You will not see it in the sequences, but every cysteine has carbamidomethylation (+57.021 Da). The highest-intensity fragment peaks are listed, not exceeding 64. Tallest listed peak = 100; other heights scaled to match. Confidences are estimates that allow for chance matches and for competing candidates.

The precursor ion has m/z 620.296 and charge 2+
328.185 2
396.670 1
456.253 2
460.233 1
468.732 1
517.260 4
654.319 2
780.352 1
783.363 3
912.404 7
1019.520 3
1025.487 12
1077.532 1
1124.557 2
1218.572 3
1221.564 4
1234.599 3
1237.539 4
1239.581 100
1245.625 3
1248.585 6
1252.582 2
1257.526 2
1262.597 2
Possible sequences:
  DVIEEHGPSEK	almost certain, 99%
Modifications: none | Formula: C52H82N14O21 | Calculated monoisotopic mass: 1238.5779 Da | Matched intensity: 77% | Bonds covered: 7 of 10 | From protein: RNA-binding protein FXR1 (Fxr1, Q61584) | Precursor neutral mass: 1238.577 Da | Residues whose order the peaks leave open: P8-K11
Ion assignments: 328.185 = b3; 517.260 = y5; 654.319 = y6; 780.352 = b7; 783.363 = y7; 912.404 = y8; 1025.487 = y9; 1124.557 = y10; 1239.581 = precursor

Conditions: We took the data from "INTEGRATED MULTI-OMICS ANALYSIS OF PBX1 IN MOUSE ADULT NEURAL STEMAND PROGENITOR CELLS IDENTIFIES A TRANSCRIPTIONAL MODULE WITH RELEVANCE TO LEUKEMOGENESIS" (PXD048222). Organism(s): Mus musculus. The digesting enzyme was trypsin. Note that the instrument was timsTOF Pro 2. These are deconvoluted peaks, so an ion of higher charge, the precursor included, can appear at its 1+ m/z.